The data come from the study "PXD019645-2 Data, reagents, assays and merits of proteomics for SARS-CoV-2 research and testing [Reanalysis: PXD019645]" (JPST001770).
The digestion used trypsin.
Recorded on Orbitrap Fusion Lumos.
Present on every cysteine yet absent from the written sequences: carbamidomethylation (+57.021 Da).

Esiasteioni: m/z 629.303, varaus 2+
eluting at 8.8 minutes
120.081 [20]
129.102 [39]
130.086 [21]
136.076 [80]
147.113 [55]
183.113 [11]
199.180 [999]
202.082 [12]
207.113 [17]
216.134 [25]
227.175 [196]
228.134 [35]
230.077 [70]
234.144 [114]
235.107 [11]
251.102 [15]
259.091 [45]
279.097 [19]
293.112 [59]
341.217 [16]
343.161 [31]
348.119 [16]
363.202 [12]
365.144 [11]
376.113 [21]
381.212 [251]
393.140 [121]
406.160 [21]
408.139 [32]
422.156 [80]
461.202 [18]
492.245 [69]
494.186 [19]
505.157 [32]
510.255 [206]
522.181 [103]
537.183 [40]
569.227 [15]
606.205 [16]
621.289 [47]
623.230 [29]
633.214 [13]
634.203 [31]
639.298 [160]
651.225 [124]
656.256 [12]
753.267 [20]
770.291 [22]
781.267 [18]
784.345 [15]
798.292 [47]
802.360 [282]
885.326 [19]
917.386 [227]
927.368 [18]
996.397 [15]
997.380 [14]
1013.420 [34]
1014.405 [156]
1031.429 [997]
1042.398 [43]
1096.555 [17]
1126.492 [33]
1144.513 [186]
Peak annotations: 147.113 [y(1) +K] | 234.144 [y(2) +S] | 381.212 [y(3) +F] | 510.255 [y(4) +E] | 639.298 [y(5) +E] | 802.360 [y(6) +Y] | 917.386 [y(7) +D] | 1031.429 [y(8) +N] | 1144.513 [y(9) +I] | 227.175 [b(2) +II] | 341.217 [b(3) +N] | 129.102 [y(1)-H2O] | 130.086 [y(1)-NH3] | 216.134 [y(2)-H2O] | 363.202 [y(3)-H2O] | 492.245 [y(4)-H2O] | 621.289 [y(5)-H2O] | 784.345 [y(6)-H2O] | 1013.420 [y(8)-H2O] | 1014.405 [y(8)-NH3] | 199.180 [a(2)] | 202.082 [ND-CO internal] | 207.113 [FS-CO internal] | 228.134 [IN internal] | 230.077 [ND internal] | 235.107 [FS internal] | 251.102 [DY-CO internal] | 259.091 [EE internal] | 279.097 [DY internal] | 293.112 [YE internal] | 343.161 [IND internal] | 393.140 [NDY internal] | 406.160 [EEF internal] | 408.139 [DYE internal] | 422.156 [YEE internal] | 522.181 [NDYE internal] | 537.183 [DYEE internal] | 569.227 [YEEF internal] | 120.081 [immonium F] | 136.076 [immonium Y]
Candidates, best first: {"IINDYEEFSK": 0.99}
Formula: C57H84N12O20
Theoretical neutral mass: 1256.5925 Da
Matched intensity: 89%
Cleavages seen: 9 of 9
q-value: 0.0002
Order not shown by the fragments: none